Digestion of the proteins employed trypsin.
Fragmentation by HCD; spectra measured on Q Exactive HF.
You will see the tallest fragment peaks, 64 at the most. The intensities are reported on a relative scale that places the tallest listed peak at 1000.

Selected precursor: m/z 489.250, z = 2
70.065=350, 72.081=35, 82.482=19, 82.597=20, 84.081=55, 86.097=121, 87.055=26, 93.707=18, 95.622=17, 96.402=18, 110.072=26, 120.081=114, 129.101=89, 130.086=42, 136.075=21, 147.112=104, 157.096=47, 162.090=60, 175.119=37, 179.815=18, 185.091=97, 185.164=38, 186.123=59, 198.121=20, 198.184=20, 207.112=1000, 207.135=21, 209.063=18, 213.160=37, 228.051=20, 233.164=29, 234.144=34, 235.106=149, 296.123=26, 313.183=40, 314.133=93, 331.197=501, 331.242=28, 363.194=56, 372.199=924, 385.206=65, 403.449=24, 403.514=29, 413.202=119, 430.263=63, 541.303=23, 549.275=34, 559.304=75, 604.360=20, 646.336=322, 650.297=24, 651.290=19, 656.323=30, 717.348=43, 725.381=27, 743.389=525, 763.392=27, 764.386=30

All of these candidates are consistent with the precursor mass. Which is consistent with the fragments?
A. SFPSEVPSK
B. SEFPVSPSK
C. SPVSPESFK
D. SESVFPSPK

Answer: A
The b and y ion matches total 9 for A, 3 for B, 2 for C and 2 for D.

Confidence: firm, 99%
Marked peaks:
70.065  Imm-P
72.081  Imm-V
84.081  Imm-K-NH3
120.081  Imm-F
129.101  y1-H2O+
130.086  y1-NH3+
147.112  y1+
157.096  internal PS-CO
185.091  internal PS
207.112  a2+
234.144  y2+
235.106  b2+
296.123  internal PSE-H2O
313.183  y3-H2O+
314.133  internal PSE
331.197  y3+
363.194  y7-H2O++
372.199  y7++
413.202  internal PSEV
430.263  y4+
559.304  y5+
646.336  y6+
725.381  y7-H2O+
743.389  y7+